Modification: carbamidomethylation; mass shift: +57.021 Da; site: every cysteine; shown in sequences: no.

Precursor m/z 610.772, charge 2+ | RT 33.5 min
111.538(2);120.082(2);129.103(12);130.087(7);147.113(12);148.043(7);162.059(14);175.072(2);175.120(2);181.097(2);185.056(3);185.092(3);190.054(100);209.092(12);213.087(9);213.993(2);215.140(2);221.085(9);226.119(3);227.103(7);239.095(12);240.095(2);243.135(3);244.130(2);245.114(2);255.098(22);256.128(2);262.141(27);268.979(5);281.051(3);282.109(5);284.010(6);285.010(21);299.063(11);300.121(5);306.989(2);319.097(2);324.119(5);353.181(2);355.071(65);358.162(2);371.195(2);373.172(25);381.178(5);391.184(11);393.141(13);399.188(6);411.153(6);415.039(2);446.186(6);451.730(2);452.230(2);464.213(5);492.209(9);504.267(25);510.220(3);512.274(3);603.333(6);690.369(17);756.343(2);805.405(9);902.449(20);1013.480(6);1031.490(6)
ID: [Acetyl]-M[Oxidation]EPDSVIEDK (99%)
Modifications: acetylation on the N-terminus and oxidation on M1
Theoretical neutral mass: 1219.5278 Da
Cleavages seen: 8 of 9
Measured neutral mass: 1219.529 Da
Order taken from the database: P3-D4
Annotated peaks:
111.538(2) "unassigned";120.082(2) "unassigned";129.103(12) "y1-H2O";130.087(7) "y1-NH3";147.113(12) "y1";148.043(7) "unassigned";162.059(14) "a1";175.072(2) "unassigned";175.120(2) "unassigned";181.097(2) "unassigned";185.056(3) "unassigned";185.092(3) "PD-CO internal";190.054(100) "b1";209.092(12) "EP-H2O internal";213.087(9) "PD internal";213.993(2) "unassigned";215.140(2) "IE-CO internal";221.085(9) "unassigned";226.119(3) "unassigned";227.103(7) "EP internal";239.095(12) "unassigned";240.095(2) "unassigned";243.135(3) "IE internal";244.130(2) "y2-H2O";245.114(2) "y2-NH3";255.098(22) "b2-CH4SO";256.128(2) "unassigned";262.141(27) "y2";268.979(5) "unassigned";281.051(3) "unassigned";282.109(5) "PDS-H2O internal";284.010(6) "unassigned";285.010(21) "unassigned";299.063(11) "unassigned";300.121(5) "PDS internal";306.989(2) "unassigned";319.097(2) "b2";324.119(5) "unassigned";353.181(2) "unassigned";355.071(65) "unassigned";358.162(2) "IED internal";371.195(2) "unassigned";373.172(25) "y3-H2O";381.178(5) "unassigned";391.184(11) "y3";393.141(13) "unassigned";399.188(6) "PDSV internal";411.153(6) "unassigned";415.039(2) "unassigned";446.186(6) "unassigned";451.730(2) "y8^2";452.230(2) "unassigned";464.213(5) "unassigned";492.209(9) "unassigned";504.267(25) "y4";510.220(3) "unassigned";512.274(3) "PDSVI internal";603.333(6) "y5";690.369(17) "y6";756.343(2) "unassigned";805.405(9) "unassigned";902.449(20) "y8";1013.480(6) "y9-H2O";1031.490(6) "y9"

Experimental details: The material is from Homo sapiens. Protein cleavage by trypsin. These are HCD spectra.